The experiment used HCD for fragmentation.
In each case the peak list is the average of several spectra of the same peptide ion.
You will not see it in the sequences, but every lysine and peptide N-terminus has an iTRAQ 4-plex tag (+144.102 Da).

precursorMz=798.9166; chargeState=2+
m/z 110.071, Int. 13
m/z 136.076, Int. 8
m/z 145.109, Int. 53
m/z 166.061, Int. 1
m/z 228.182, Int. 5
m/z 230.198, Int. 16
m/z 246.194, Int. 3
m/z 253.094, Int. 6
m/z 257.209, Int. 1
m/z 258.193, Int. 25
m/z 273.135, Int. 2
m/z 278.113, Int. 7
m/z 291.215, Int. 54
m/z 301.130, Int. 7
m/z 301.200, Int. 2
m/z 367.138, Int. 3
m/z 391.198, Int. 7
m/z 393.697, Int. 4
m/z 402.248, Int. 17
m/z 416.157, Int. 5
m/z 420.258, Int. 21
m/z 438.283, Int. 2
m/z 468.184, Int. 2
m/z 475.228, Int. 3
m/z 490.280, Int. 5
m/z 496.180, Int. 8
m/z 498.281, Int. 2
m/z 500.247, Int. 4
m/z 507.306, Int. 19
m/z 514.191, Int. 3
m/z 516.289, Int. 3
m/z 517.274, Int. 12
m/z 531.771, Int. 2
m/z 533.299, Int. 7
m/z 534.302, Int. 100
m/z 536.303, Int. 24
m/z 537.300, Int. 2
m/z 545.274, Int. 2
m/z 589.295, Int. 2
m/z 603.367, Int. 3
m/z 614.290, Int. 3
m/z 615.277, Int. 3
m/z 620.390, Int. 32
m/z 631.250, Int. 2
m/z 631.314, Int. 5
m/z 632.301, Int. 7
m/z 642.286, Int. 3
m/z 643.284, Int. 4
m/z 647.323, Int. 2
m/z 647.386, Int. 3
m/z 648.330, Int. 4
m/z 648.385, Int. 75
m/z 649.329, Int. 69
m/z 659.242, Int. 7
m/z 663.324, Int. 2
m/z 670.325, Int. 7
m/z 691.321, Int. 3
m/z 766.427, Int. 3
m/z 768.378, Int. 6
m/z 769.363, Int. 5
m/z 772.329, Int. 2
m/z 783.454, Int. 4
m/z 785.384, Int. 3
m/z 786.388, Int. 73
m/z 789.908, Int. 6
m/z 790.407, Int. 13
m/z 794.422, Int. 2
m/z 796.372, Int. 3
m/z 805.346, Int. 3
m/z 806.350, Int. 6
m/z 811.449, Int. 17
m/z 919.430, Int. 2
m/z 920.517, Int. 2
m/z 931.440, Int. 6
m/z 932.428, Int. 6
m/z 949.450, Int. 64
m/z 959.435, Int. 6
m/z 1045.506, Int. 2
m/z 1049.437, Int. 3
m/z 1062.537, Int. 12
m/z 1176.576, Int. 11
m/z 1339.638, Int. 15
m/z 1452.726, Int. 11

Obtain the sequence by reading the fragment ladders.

Precursor m/z 798.9166, charge 2+, neutral mass 1595.819 Da.

y-ion series, C-terminus onward, starting at 19.018 (water plus a proton):
y1 291.215: +272.197 = K(+144.10)
y2 420.258: +129.043 = E
y3 534.302: +114.044 = N
y4 649.329: +115.027 = D
y5 786.388: +137.059 = H
y6 949.450: +163.062 = Y
y7 1062.537: +113.087 = L/I
y8 1176.576: +114.039 = N
y9 1339.638: +163.062 = Y
Delta mass, final y ion to intact peptide (MH+): 257.19 = L/I with the terminal +144.10

Starting from a proton (1.007), the b series reads from the N-terminus:
b1 258.193: +257.186 = L/I with the terminal +144.10
b? 648.385: +390.192 = a gap of unknown composition
b? 811.449: +163.064 = Y

Peptide match IYNIYHDNEK; calc. mass 1595.819 Da. Caveat: nothing in these steps tells L from I.

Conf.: 99%
Peak labels:
imm H 110.07
imm Y 136.08
whole tag 145.11
a1 230.20
int(HD) 253.09
b1 258.19
int(YH-28) 273.14
int(YN) 278.11
y1 291.22
int(YH) 301.13
int(HDN) 367.14
int(YNI) 391.20
y5(2+) 393.70
y2-18 402.25
int(YHD) 416.16
y2 420.26
y6(2+) 475.23
int(HDNE) 496.18
a3 507.31
y3-18 516.29
y7(2+) 531.77
y3 534.30
b8(2+) 589.30
a4 620.39
y4-18 631.31
y4-17 632.30
b4 648.39
y4 649.33
y9(2+) 670.33
y5-18 768.38
y5-17 769.36
a5 783.45
y5 786.39
precursor-18(2+) 789.91
precursor-17(2+) 790.41
b5-17 794.42
b5 811.45
y6-18 931.44
y6-17 932.43
y6 949.45
y7 1062.54
y8 1176.58
y9 1339.64